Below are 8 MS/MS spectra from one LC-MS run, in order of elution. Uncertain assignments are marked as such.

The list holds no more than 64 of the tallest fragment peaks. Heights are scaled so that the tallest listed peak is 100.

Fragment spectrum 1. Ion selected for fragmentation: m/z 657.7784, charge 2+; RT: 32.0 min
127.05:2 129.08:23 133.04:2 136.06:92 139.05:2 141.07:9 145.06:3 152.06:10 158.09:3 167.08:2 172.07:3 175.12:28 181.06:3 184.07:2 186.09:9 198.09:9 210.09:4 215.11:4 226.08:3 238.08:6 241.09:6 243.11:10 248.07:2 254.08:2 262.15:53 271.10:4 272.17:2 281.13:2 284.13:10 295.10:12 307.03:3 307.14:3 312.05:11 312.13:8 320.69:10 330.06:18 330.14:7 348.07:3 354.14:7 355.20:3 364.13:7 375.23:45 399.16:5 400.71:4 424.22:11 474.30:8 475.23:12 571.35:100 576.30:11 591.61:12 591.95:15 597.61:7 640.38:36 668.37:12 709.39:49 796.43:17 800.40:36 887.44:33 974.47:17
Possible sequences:
- AGGGSSC(cam)S(ph)PVLSR [99%]
Formula: C48H84N17O22PS
Bonds covered: 8 of 12
Source protein: Huntingtin (HTT, P42858)
Measured neutral mass: 1313.542 Da
Order not shown by the fragments: A1-G3, S6-S8
What each peak is:
mz,ion
571.35,y5
262.15,y2
375.23,y3
800.40,y7-H3PO4
640.38,y6-H3PO4
887.44,y8-H3PO4
175.12,y1
974.47,y9-H3PO4
320.69,y6-H3PO4++
243.11,b4
186.09,b3
312.13,b5-H2O
474.30,y4
364.13,S(ph)PV internal
330.14,b5
399.16,b6-H2O
400.71,y7-H3PO4++
215.11,a4
158.09,a3
145.06,GS internal
172.07,GGG internal
248.07,SC(cam) internal
133.04,C(cam) immonium
127.05,GS-H2O internal

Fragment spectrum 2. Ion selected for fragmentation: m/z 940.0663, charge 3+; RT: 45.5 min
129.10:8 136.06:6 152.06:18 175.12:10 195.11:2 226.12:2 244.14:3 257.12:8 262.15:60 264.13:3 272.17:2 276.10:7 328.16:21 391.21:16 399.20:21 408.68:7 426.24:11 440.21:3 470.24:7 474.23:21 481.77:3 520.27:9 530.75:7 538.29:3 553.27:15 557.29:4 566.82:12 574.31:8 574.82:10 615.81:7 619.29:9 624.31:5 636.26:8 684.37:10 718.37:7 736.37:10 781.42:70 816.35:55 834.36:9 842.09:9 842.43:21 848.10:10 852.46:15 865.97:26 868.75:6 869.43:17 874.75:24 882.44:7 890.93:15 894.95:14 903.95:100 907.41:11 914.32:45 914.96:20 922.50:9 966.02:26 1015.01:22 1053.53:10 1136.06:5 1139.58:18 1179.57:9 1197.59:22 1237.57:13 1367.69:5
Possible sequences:
- S(ph)RSRS(ph)PT(ph)PPSSAGLGSNSAPPIPDSR [40%]
- S(ph)RSRS(ph)PTPPSS(ph)AGLGSNSAPPIPDSR [10%]
- S(ph)RSRS(ph)PTPPS(ph)SAGLGSNSAPPIPDSR [10%]
- SRS(ph)RS(ph)PT(ph)PPSSAGLGSNSAPPIPDSR [10%]
The peaks do not settle the modification site.
Measured neutral mass: 2817.177 Da
What each peak is (best match):
mz,ion
903.95,y19++
781.42,y7
262.15,y2
914.32,b7-H3PO4
1197.59,y12
474.23,y4
391.21,y7++
852.46,y8
894.95,y19-H2O++
907.41,prec-H3PO4+++
684.37,y6
1053.53,y10
175.12,y1
1179.57,y12-H2O
520.27,PPIPD internal
834.36,b16-H3PO4++
636.26,b5-H3PO4
1367.69,y14
244.14,y2-H2O
440.21,PPSSA internal
195.11,PP internal

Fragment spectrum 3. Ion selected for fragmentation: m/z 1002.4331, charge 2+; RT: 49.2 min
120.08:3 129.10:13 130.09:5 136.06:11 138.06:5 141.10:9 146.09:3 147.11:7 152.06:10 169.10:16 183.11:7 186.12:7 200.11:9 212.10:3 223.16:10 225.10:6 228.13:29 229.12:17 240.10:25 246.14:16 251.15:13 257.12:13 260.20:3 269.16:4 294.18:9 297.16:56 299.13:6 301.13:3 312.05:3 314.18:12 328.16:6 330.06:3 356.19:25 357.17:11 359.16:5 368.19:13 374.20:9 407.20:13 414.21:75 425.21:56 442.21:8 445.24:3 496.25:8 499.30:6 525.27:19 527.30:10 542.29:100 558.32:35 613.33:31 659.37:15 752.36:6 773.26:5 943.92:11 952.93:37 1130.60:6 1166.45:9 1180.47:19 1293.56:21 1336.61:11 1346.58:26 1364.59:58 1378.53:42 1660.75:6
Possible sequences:
- HSSLPTES(ph)DEDIAPAQQV [98%]
Formula: C80H127N22O36P
Bonds covered: 8 of 17
Source protein: AP-3 complex subunit delta-1 (AP3D1, O14617)
Measured neutral mass: 2002.852 Da
Order not shown by the fragments: H1-S2, S3-L4, P5-E7, S8-I12, Q17-V18
What each peak is:
mz,ion
542.29,y5
1364.59,b13-H3PO4
425.21,b4
297.16,PAQ internal
613.33,y6
228.13,y2-H2O
356.19,y3-H2O
1293.56,b12-H3PO4
1180.47,b11-H3PO4
525.27,y5-NH3
229.12,y2-NH3
246.14,y2
407.20,b4-H2O
368.19,APAQ internal
374.20,y3
225.10,b2
1660.75,b16-H3PO4
328.16,AQQ internal
752.36,b7
445.24,y4

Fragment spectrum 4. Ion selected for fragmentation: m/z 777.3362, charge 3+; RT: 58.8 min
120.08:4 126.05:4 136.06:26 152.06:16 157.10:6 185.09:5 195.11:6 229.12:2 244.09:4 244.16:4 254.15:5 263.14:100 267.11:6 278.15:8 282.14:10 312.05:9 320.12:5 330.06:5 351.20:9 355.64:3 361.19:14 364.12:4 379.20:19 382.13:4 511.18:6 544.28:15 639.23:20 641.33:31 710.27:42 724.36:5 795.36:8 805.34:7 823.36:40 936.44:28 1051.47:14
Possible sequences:
- HEDEQALLDQNSQT(ph)PPPSPF [70%]
- HEDEQALLDQNS(ph)QTPPPSPF [30%]
The peaks do not settle the modification site.
Source protein: E3 ubiquitin-protein ligase MYCBP2 (MYCBP2, O75592)
Measured neutral mass: 2328.987 Da
What each peak is (best match):
mz,ion
263.14,y2
710.27,b6
823.36,b7
641.33,y6
936.44,b8
639.23,b5
379.20,PPPS internal
544.28,y5
1051.47,b9
282.14,PPS internal
795.36,a7
805.34,b7-H2O
157.10,PS-CO internal
195.11,PP internal
511.18,b4
267.11,b2
185.09,PS internal
724.36,y7-H3PO4
320.12,b5++
364.12,b3-H2O
382.13,b3
244.09,DQ internal
120.08,F immonium
355.64,b6++
229.12,LD internal

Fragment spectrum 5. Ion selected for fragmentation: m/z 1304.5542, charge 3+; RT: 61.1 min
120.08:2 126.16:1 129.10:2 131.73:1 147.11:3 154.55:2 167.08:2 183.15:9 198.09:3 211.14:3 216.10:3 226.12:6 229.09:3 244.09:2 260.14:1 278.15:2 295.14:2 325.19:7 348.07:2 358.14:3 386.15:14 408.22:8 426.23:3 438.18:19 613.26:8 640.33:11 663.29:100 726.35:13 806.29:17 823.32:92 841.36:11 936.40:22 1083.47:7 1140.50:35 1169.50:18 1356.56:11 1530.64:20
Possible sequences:
- VGS(ph)QGSDLDSSATPINTVDVNNESSSEGFIC(cam)PQC(cam)MK with an M+1 precursor [45%]
- VGSQGS(ph)DLDSSATPINTVDVNNESSSEGFIC(cam)PQC(cam)MK with an M+1 precursor [30%]
- VGSQGSDLDSSAT(ph)PINTVDVNNESSSEGFIC(cam)PQC(cam)MK with an M+1 precursor [5%]
The peaks do not settle the modification site.
Measured neutral mass: 3910.641 Da (M+1 peak)
What each peak is (best match):
mz,ion
663.29,y5
823.32,y6
1140.50,y9
936.40,y7
1530.64,y13
438.18,y3
806.29,b8-H2O
386.15,C(cam)PQ internal
726.35,b8-H3PO4
1356.56,y11
640.33,PINTVD internal
841.36,b9-H3PO4
183.15,PI-CO internal
613.26,b7-H3PO4
1083.47,y8
325.19,PIN internal
226.12,b3-H3PO4
211.14,PI internal
216.10,NT internal
198.09,NT-H2O internal
426.23,TPIN internal
358.14,NNE internal
147.11,y1
229.09,NN internal
120.08,F immonium
278.15,y2
244.09,NE internal
129.10,a2
260.14,y2-H2O

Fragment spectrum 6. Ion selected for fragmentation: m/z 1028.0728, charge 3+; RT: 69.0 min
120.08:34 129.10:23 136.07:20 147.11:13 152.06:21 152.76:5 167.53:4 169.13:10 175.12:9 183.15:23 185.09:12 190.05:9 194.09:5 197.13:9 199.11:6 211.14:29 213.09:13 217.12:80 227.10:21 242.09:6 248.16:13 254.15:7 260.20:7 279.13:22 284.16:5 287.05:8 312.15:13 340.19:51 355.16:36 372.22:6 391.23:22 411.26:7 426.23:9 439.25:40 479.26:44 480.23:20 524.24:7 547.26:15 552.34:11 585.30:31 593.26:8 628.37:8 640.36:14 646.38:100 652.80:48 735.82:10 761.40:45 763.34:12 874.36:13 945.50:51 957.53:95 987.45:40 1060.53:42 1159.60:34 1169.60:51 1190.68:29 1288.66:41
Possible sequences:
- RQFDEES(ph)LES(ph)FS(ph)SMPDPVDPTTVTK [45%]
- RQFDEES(ph)LES(ph)FSS(ph)MPDPVDPTTVTK [30%]
- RQFDEES(ph)LESFS(ph)S(ph)MPDPVDPTTVTK [10%]
The peaks do not settle the modification site.
Source protein: Pericentriolar material 1 protein (PCM1, Q15154)
Measured neutral mass: 3081.197 Da
What each peak is (best match):
mz,ion
646.38,y6
957.53,y9
1169.60,y11
761.40,y7
479.26,y9++
987.45,b8-H3PO4
120.08,F immonium
585.30,y11++
129.10,y1-H2O
547.26,b4
248.16,y2
874.36,b7-H3PO4
147.11,y1
312.15,DPV internal
628.37,y6-H2O
524.24,PDPVD internal

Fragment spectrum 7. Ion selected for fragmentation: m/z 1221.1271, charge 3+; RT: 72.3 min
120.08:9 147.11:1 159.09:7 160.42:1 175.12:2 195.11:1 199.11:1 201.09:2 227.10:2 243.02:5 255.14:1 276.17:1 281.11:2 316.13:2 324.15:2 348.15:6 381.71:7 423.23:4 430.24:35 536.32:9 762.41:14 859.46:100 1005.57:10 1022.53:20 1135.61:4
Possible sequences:
- EAFWEPTS(ph)SDEGGAASDDS(ph)MT(ph)DLYPPELFTR [5%]
- EAFWEPTSS(ph)DEGGAASDDS(ph)MT(ph)DLYPPELFTR [5%]
- EAFWEPTS(ph)SDEGGAAS(ph)DDSMT(ph)DLYPPELFTR [5%]
- EAFWEPTS(ph)S(ph)DEGGAASDDSMT(ph)DLYPPELFTR [5%]
The peaks do not settle the modification site.
Measured neutral mass: 3660.359 Da
What each peak is (best match):
mz,ion
859.46,y7
430.24,y7++
1022.53,y8
762.41,y6
536.32,y4
120.08,F immonium
159.09,W immonium
381.71,y6++
348.15,b3
423.23,y3
1135.61,y9
324.15,PPE internal
227.10,EP internal
316.13,WE internal
175.12,y1
201.09,b2
276.17,y2
195.11,PP internal
199.11,PT internal

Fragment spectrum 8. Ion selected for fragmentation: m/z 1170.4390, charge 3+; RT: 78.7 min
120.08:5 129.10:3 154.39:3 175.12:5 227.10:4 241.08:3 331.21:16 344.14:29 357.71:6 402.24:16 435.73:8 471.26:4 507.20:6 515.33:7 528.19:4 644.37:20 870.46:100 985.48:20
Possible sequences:
- DDIYVS(ph)DVEDDGDDTS(ph)LDS(ph)DLDPEELAGVR [40%]
- DDIYVS(ph)DVEDDGDDT(ph)SLDS(ph)DLDPEELAGVR [15%]
- DDIYVSDVEDDGDDT(ph)S(ph)LDS(ph)DLDPEELAGVR [15%]
- DDIYVS(ph)DVEDDGDDT(ph)S(ph)LDSDLDPEELAGVR [10%]
The peaks do not settle the modification site.
Measured neutral mass: 3508.295 Da
What each peak is (best match):
mz,ion
870.46,y8
344.14,b3
985.48,y9
644.37,y6
402.24,y4
331.21,y3
435.73,y8++
515.33,y5
507.20,b4
175.12,y1
227.10,PE internal

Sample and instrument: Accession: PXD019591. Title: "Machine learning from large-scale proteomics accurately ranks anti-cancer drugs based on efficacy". The origin of the sample is Homo sapiens. Conditions of this sample: material: cancer cell line. Digested with trypsin. Instrument of acquisition: Q Exactive Plus.